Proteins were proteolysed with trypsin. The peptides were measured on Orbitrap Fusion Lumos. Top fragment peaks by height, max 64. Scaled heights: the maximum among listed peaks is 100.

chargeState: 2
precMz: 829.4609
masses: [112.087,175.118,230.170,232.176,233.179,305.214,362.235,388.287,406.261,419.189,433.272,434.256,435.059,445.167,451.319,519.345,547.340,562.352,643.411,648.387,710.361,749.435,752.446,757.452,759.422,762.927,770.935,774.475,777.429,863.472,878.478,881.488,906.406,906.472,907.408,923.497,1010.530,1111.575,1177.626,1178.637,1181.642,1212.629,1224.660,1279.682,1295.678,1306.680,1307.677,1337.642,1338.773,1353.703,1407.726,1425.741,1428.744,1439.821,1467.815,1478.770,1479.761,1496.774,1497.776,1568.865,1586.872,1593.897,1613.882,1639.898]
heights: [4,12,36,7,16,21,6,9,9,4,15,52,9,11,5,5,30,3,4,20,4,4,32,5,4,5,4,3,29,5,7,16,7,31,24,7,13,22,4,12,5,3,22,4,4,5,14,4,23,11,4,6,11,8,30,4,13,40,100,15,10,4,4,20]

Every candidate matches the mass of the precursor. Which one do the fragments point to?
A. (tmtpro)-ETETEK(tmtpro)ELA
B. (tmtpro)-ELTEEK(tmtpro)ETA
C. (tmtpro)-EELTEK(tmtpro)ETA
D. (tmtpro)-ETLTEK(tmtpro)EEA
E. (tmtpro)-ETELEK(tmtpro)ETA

(tmtpro)-ELTEEK(tmtpro)ETA (B). Tally of matched b and y ions: 3 for A, 13 for B, 9 for C, 8 for D and 9 for E.

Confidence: 99%
Fragment ions:
- whole tag, 305.214
- a1, 406.261
- b1, 434.256
- a2, 519.345
- b2, 547.340
- EK(tmtpro) internal, 562.352
- b3, 648.387
- a4, 749.435
- y4, 752.446
- b4-H2O, 759.422
- b4, 777.429
- y5-H2O, 863.472
- a5, 878.478
- y5, 881.488
- b5, 906.472
- y6, 1010.530
- y7, 1111.575
- y8, 1224.660
- b6, 1338.773
- a7, 1439.821
- b7, 1467.815
- b8, 1568.865